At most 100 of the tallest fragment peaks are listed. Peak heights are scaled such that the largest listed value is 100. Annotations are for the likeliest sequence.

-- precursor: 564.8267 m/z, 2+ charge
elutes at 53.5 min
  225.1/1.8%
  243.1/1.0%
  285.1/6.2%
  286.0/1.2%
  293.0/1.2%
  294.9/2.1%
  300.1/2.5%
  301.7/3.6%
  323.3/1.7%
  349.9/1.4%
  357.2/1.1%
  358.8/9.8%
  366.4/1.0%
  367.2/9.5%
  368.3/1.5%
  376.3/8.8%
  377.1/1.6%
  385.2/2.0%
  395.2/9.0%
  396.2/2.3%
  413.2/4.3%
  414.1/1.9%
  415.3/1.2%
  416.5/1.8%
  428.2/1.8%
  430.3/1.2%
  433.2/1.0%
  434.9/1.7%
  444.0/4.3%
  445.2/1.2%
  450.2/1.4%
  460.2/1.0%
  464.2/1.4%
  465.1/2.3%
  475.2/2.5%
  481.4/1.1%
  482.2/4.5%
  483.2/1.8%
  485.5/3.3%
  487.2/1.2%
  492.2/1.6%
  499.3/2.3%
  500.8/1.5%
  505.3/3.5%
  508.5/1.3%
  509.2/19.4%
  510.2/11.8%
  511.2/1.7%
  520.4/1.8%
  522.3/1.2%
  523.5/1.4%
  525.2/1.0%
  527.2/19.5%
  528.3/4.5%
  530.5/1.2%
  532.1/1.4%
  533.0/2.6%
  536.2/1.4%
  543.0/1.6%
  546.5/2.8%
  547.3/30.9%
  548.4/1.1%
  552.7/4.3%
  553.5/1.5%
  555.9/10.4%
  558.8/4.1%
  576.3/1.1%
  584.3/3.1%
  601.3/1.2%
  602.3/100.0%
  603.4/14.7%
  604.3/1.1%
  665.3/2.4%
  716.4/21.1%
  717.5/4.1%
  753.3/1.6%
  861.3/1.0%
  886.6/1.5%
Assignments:
mz,ion
376.3,y_1+ +K(+229.16)
505.3,y_2+ +E
602.3,y_3+ +P
716.4,y_4+ +N
358.8,y_4++
300.1,b_3+ +ELG
413.2,b_4+ +L
527.2,b_5+ +N
584.3,y_3-H2O+
395.2,b_4-H2O+
509.2,b_5-H2O+
499.3,a_5+
555.9,parent-H2O++
377.1,y_1+ M+1
396.2,b_4-H2O+ M+1
528.3,b_5+ M+1
603.4,y_3+ M+1
717.5,y_4+ M+1
Rank 1: ELGLNPEK(+229.16)
Certainty: firm, 99%
Calculated monoisotopic mass: 1127.6389 Da
Explained intensity: 60%
Bonds covered: 5 of 7
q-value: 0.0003
Source protein: Acetyl-CoA acetyltransferase, cytosolic (ACAT2, Q9BWD1)

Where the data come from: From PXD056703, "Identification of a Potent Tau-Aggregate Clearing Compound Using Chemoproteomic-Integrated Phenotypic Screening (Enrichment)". This sample is of Homo sapiens origin. Sample details: strain: SH-SY5Y; material: cell lysate; extract: streptavidin enrichment of probe-labelled proteins. Digestion was done with trypsin. Fragmentation was carried out by CID, with Orbitrap Fusion Lumos as the instrument. Fragment m/z values are accurate only to about 0.5.